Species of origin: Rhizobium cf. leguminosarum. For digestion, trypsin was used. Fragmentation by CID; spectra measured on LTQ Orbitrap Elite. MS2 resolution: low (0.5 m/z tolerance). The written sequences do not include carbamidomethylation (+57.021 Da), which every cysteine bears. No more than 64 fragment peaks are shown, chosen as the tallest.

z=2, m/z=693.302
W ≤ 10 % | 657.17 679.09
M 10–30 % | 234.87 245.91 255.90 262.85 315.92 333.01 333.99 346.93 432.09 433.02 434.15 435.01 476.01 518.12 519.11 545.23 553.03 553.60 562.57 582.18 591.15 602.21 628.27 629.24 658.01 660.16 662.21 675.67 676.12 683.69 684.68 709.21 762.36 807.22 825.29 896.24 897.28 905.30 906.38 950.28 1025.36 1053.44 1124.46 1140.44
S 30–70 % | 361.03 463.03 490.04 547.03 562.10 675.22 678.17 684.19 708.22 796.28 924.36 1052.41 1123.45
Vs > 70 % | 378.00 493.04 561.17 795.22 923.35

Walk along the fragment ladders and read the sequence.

The precursor sits at m/z 693.302 with charge 2+, so the neutral mass is 1384.589 Da.

Reading the y ions from the C-terminus, with water plus a proton (19.018) as the start:
y2 245.91: +226.89 = a gap that may be A + R, or K/Q + V, or L/I + N (this step gives no order)
y3 361.03: +115.12 = D
y4 490.04: +129.01 = E
y5 561.17: +71.13 = A
y6 708.22: +147.05 = F
y7 795.22: +87.00 = S
y8 923.35: +128.13 = K/Q
y9 1052.41: +129.06 = E
y10 1123.45: +71.04 = A
From the final y ion to the full peptide (MH+): 262.15 = a gap that may be D + F, or D + M(+15.99), or M + M, or V + Y (this step gives no order)

b ions read from the N-terminal end; the starting point is a proton (1.007):
b2 262.85: +261.84 = a gap that may be D + F, or D + M(+15.99), or M + M, or V + Y (this step gives no order)
b3 333.99: +71.14 = A
b4 463.03: +129.04 = E
b5 591.15: +128.12 = K/Q
b6 678.17: +87.02 = S
b7 825.29: +147.12 = F
b8 896.24: +70.95 = A
b9 1025.36: +129.12 = E
b10 1140.44: +115.08 = D
Remaining mass between the last b ion and MH+ - H2O: 227.15 = a gap that may be A + R, or K/Q + V, or L/I + N (this step gives no order)

Result: [gap 261.84]AE(K/Q)SFAED[gap 226.89], incomplete where a mass is shown.

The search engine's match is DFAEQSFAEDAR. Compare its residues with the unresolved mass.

The gap of 261.84 is DF, calculated 262.095.
The gap of 226.89 is AR, calculated 227.138.
Calculated mass 1384.590 Da; observed 1384.589 Da.

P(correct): 99%
Interpreted peaks: 245.91 (y(2)) | 361.03 (y(3)) | 490.04 (y(4)) | 561.17 (y(5)) | 708.22 (y(6)) | 795.22 (y(7)) | 923.35 (y(8)) | 1052.41 (y(9)) | 1123.45 (y(10)) | 262.85 (b(2)) | 333.99 (b(3)) | 463.03 (b(4)) | 591.15 (b(5)) | 678.17 (b(6)) | 825.29 (b(7)) | 896.24 (b(8)) | 1025.36 (b(9)) | 1140.44 (b(10)) | 905.30 (y(8)-18) | 660.16 (b(6)-18) | 807.22 (b(7)-18) | 684.19 (p-18^2+) | 679.09 (b(6) isotope) | 709.21 (y(6) isotope) | 796.28 (y(7) isotope) | 897.28 (b(8) isotope) | 924.36 (y(8) isotope) | 1053.44 (y(9) isotope) | 1124.46 (y(10) isotope)